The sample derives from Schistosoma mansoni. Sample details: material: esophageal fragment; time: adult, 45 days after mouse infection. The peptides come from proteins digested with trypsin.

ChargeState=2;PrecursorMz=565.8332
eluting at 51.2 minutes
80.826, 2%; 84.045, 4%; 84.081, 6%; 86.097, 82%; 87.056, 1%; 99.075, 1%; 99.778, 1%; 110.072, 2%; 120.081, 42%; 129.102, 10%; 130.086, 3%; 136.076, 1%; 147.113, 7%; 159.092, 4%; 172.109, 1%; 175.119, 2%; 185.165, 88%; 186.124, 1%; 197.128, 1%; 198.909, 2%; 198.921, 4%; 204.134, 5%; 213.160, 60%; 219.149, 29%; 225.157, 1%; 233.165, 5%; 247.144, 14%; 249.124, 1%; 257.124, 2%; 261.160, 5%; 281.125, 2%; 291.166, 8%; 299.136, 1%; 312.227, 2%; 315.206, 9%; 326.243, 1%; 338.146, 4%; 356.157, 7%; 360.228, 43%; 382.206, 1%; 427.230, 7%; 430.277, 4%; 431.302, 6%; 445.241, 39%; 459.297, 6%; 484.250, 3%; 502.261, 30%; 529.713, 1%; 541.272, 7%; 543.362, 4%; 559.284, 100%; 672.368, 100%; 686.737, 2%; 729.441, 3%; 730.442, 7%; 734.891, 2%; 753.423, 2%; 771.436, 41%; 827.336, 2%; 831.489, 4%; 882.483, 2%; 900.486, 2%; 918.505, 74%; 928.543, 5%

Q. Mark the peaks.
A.
147.11 → y1
204.13 → y2
291.17 → y3
445.24 → y5
502.26 → y6
559.28 → y7
672.37 → y8
771.44 → y9
918.51 → y10
213.16 → b2
360.23 → b3
459.30 → b4
129.10 → y1-H2O
130.09 → y1-NH3
186.12 → y2-H2O
427.23 → y5-H2O
484.25 → y6-H2O
541.27 → y7-H2O
753.42 → y9-H2O
900.49 → y10-H2O
185.17 → a2
431.30 → a4
219.15 → int. FV-CO
233.17 → int. IF-CO
247.14 → int. FV
261.16 → int. IF
84.08 → imm. K-NH3
86.10 → imm. L/I
120.08 → imm. F

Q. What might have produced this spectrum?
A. VIFVLGGPGSGK
Certainty: 99%
Another precursor seems to contribute: NSPTWIALAR/2 at m/z 564.81, with y1 175.12, b3 299.14, y4 430.28, y5 543.36, y6 729.44